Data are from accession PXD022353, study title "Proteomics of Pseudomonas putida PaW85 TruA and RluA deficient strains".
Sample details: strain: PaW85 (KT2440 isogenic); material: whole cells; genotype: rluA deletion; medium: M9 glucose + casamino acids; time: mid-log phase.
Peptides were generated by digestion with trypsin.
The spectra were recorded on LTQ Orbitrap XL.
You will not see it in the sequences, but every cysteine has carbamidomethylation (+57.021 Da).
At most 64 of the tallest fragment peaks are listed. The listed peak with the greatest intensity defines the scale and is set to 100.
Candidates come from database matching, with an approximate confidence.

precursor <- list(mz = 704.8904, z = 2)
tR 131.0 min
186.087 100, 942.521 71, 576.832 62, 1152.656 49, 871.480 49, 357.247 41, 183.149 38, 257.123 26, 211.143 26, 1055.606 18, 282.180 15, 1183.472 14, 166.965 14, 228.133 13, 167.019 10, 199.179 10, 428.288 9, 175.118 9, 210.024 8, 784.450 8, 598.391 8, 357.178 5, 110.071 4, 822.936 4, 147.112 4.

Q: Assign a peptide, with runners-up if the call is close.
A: ANAPLASADGLAPLK
Confidence: 99%

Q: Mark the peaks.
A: b2 at 186.09 | y10 at 942.52 | y12++ at 576.83 | y12 at 1152.66 | y9 at 871.48 | y3 at 357.25 | internal-PL-CO at 183.15 | b3 at 257.12 | internal-PL at 211.14 | y11 at 1055.61 | internal-APL at 282.18 | y4 at 428.29 | y8 at 784.45 | y6 at 598.39 | internal-ADGL at 357.18 | y1 at 147.11

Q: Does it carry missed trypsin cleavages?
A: Missed cleavages: none.

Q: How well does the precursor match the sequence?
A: Theoretical m/z 704.8934; mass error -4.2 ppm.

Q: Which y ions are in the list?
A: y1, y3, y4, y6, y8, y9, y10, y11 and y12.